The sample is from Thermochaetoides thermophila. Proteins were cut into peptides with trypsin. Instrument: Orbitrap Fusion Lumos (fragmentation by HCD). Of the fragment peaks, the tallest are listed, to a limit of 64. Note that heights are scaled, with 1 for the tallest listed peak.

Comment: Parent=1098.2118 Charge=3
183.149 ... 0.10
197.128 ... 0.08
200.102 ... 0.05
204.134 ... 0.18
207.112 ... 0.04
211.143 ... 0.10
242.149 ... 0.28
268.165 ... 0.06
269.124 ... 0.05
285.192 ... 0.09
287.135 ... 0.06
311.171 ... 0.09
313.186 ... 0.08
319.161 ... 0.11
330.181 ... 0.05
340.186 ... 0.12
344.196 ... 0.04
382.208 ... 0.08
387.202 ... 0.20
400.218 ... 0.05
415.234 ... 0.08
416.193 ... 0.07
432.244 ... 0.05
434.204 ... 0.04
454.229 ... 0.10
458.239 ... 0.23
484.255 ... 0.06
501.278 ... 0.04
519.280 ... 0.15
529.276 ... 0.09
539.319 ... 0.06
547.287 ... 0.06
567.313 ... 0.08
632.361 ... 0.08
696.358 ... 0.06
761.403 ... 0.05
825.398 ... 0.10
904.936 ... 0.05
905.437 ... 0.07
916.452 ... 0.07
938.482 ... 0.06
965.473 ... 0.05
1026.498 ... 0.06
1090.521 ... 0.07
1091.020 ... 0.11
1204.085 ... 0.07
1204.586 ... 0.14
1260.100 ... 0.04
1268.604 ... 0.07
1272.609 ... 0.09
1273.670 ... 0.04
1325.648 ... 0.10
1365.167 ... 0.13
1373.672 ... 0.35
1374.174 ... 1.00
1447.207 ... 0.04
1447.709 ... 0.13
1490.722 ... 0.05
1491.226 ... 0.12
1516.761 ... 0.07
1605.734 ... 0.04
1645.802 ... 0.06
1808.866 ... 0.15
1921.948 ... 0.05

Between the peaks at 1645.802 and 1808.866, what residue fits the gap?
gap=163.064; residue=tyrosine (Y); residue mass=163.063

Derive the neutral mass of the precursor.
3291.614 Da, obtained as 3 × (m/z − 1.00728).

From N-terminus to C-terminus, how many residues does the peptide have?
The peptide is 29 residues long.

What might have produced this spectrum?
LGAASFPLENLEEIYENENERLELSLDGK
Match confidence: 0.99

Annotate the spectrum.
ion	m/z
y23^2 13C	1374.174
y23^2	1373.672
b3	242.149
y2	204.134
y15	1808.866
y5	519.280
y20^2 13C	1204.586
y23-NH3^2	1365.167
y24^2 13C	1447.709
y25^2 13C	1491.226
internal PLE	340.186
y3	319.161
y18^2 13C	1091.020
internal PLEN	454.229
b6-H2O	529.276
a4	285.192
b5-H2O	382.208
y6	632.361
internal PLENL	567.313
b4	313.186
y21^2	1268.604
y18^2	1090.521
y13	1516.761
y20^2	1204.085
y15^2 13C	905.437
y14	1645.802
b6	547.287
internal PLENLE	696.358
internal GAAS	287.135
y25^2	1490.722
b5	400.218
y15^2	904.936
y4	432.244
y7	761.403
y16	1921.948
internal GAA	200.102
y21-NH3^2	1260.100
y24^2	1447.207
y11	1273.670

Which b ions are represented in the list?
b3, b4, b5 and b6.

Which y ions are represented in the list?
y2, y3, y4, y5, y6, y7, y11, y13, y14, y15, y16, y18, y20, y21, y23, y24 and y25.